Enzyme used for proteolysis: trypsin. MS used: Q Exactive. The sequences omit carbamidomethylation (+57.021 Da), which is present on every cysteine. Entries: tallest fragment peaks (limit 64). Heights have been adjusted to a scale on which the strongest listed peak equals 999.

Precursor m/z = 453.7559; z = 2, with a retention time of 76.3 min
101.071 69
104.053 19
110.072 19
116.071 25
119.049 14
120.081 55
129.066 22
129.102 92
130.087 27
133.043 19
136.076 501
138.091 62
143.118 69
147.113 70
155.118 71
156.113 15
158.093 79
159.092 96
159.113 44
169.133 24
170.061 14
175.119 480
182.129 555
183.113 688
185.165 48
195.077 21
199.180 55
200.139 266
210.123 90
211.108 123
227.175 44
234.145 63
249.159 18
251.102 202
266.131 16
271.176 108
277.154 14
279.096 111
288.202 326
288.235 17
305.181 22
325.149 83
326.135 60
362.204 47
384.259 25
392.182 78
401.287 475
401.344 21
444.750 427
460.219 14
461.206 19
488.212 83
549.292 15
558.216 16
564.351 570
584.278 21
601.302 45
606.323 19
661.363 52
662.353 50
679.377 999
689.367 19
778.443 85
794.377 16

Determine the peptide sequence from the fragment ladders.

Taking the precursor at m/z 453.7559 with its charge of 2+, we get a neutral mass of 905.497 Da.

Start at 19.018 (water plus a proton) and follow the y series from the C-terminus:
y1 175.119: +156.101 = R
y2 288.202: +113.083 = L/I
y3 401.287: +113.085 = L/I
y4 564.351: +163.064 = Y
y5 679.377: +115.026 = D
y6 778.443: +99.066 = V
Step from the last y ion to MH+: 128.06 = Q

The matching peptide is QVDYLLR; 905.497 Da is its calculated mass. The mass differences alone cannot distinguish L from I.

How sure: almost certain, 99%
Marked peaks: y5 679.38 | y4 564.35 | imm. Y 136.08 | y1 175.12 | y3 401.29 | precursor-H2O++ 444.75 | y2 288.20 | a2 200.14 | internal DY-CO 251.10 | b2-NH3 211.11 | internal DY 279.10 | y2-NH3 271.18 | b2-H2O 210.12 | y6 778.44 | b4-H2O 488.21 | b3-H2O 325.15 | y1-NH3 158.09 | internal DYL 392.18 | a1 101.07 | b3-NH3 326.14 | internal LL-CO 199.18 | y5-H2O 661.36 | y5-NH3 662.35 | b5-H2O 601.30 | internal LL 227.18 | y3-NH3 384.26 | internal YL-CO 249.16 | internal YL 277.15